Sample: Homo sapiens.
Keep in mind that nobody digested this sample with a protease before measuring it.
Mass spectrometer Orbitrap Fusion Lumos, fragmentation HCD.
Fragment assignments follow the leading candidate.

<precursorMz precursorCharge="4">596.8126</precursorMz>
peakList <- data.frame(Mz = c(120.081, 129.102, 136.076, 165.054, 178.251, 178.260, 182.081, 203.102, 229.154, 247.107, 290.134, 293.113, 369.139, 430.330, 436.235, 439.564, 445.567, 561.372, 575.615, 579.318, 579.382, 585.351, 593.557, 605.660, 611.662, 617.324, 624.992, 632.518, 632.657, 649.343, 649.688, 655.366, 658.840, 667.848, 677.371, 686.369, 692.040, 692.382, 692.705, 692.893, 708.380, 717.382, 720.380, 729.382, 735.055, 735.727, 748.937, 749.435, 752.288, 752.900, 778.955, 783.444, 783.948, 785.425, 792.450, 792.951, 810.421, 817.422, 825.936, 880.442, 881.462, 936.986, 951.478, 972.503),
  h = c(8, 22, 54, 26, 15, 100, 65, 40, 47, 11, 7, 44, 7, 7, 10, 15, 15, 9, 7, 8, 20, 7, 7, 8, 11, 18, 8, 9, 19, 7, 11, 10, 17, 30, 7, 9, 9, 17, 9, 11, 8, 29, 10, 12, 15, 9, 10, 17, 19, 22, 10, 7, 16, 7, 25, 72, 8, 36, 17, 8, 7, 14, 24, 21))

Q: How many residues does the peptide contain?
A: 20 residues.

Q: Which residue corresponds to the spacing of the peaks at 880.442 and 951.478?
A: Taking the difference yields 71.036, in agreement with alanine (A), residue mass 71.037.

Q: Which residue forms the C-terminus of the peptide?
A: Tyrosine, Y.

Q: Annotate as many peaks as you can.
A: 182.08 y(1) +Y, 880.44 y(7), 951.48 y(8) +A, 585.35 b(5), 617.32 b(10)^2+, 667.85 b(11)^2+ +T, 445.57 b(11)^3+, 717.38 b(12)^2+ +V, 752.90 b(13)^2+ +A, 817.42 b(14)^2+ +E, 881.46 b(15)^2+ +K, 611.66 b(16)^3+ +A, 692.04 b(18)^3+ +LQ, 735.06 b(19)^3+ +E, 293.11 y(2)-H2O, 658.84 b(11)-H2O^2+, 708.38 b(12)-H2O^2+, 120.08 imm. F, 136.08 imm. Y

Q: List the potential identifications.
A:
  VSRKNPKFM(ox)ETVAEKALQEY	0.99

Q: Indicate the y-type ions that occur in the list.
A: y1, y7 and y8.

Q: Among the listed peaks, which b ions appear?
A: b5, b10, b11, b12, b13, b14, b15, b16, b18 and b19.

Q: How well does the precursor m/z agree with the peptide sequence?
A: The calculated value is m/z 596.8124, and the resulting error is +0.3 ppm.